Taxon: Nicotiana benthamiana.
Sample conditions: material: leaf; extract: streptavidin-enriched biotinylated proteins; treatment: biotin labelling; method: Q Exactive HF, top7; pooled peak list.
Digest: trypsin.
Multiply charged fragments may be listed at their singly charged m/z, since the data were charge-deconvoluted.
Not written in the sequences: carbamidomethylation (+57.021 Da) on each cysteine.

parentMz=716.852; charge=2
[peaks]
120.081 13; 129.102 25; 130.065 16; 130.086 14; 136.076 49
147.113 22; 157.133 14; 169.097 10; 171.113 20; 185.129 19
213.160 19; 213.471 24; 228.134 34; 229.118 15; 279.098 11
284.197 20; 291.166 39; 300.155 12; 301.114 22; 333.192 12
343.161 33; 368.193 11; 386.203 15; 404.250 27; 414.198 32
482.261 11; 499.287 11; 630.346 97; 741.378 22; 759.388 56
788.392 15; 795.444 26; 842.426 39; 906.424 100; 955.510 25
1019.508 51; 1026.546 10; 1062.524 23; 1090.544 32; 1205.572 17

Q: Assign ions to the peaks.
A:
* 147.113 = y1 +K
* 291.166 = y3 +GS
* 404.250 = y4 +L
* 630.346 = y6 +PE
* 759.388 = y7 +E
* 906.424 = y8 +M[Oxidation]
* 1019.508 = y9 +L
* 1090.544 = y10 +A
* 1205.572 = y11 +D
* 228.134 = b3 +GGL
* 343.161 = b4 +D
* 414.198 = b5 +A
* 129.102 = y1-H2O
* 130.086 = y1-NH3
* 741.378 = y7-H2O
* 842.426 = y8-CH4SO
* 955.510 = y9-CH4SO
* 1026.546 = y10-CH4SO
* 386.203 = a5
* 157.133 = internal AL-CO
* 171.113 = internal GL
* 185.129 = internal AL
* 229.118 = internal LD
* 300.155 = internal LDA

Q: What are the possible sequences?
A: GGLDALM[Oxidation]EPELGSK, high

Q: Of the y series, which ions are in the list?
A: y1, y3, y4, y6, y7, y8, y9, y10 and y11.

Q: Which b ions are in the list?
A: b3, b4 and b5.

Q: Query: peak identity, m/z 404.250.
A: At m/z 404.250: y4, corresponding to the last 4 residues (LGSK), charge 1+.